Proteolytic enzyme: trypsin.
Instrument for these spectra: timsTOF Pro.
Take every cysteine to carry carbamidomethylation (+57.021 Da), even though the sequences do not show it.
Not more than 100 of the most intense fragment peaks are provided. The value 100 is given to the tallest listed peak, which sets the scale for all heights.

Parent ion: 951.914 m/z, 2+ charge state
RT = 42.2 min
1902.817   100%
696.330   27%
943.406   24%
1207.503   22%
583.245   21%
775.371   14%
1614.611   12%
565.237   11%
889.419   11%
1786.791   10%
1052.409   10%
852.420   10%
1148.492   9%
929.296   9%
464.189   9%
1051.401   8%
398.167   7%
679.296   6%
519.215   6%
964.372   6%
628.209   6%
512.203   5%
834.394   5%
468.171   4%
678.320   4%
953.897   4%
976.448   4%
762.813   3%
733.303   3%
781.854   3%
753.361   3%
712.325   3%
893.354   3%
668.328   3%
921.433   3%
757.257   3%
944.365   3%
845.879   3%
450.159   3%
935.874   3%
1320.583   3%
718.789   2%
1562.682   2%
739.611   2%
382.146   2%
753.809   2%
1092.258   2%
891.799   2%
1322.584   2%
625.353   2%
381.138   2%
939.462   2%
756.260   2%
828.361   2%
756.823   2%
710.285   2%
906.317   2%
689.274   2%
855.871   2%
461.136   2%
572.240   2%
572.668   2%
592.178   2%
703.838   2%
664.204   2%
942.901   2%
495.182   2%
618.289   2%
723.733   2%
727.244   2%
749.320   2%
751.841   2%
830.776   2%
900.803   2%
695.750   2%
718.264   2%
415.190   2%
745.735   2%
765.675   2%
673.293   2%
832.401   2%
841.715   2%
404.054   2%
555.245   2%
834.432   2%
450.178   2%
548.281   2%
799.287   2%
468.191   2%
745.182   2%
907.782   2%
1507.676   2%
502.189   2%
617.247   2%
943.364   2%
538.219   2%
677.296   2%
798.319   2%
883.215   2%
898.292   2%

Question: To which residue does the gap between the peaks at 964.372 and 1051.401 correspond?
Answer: The observed gap, 87.029, agrees with the residue mass of serine (S), 87.032.

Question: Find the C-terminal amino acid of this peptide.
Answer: R = arginine.

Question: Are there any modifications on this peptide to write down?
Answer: The answer is no.

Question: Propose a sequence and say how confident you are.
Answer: DPQGNAIGVSACDVDGDGR, confident

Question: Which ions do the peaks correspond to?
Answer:
- 381.138: b4-NH3+
- 398.167: b4+
- 495.182: b5-NH3+
- 502.189: y5-NH3+
- 512.203: b5+
- 519.215: y5+
- 565.237: b6-H2O+
- 583.245: b6+
- 618.289: y6+
- 678.320: b7-H2O+
- 679.296: b7-NH3+
- 696.330: b7+
- 733.303: y7+
- 753.361: b8+
- 781.854: y16++
- 834.394: b9-H2O+
- 845.879: y17++
- 852.420: b9+
- 893.354: y8+
- 921.433: b10-H2O+
- 939.462: b10+
- 942.901: p-H2O++
- 943.406: p-NH3++
- 964.372: y9+
- 1051.401: y10+
- 1052.409: y10+ isotope
- 1207.503: y12+
- 1320.583: y13+
- 1562.682: y16+
- 1902.817: p+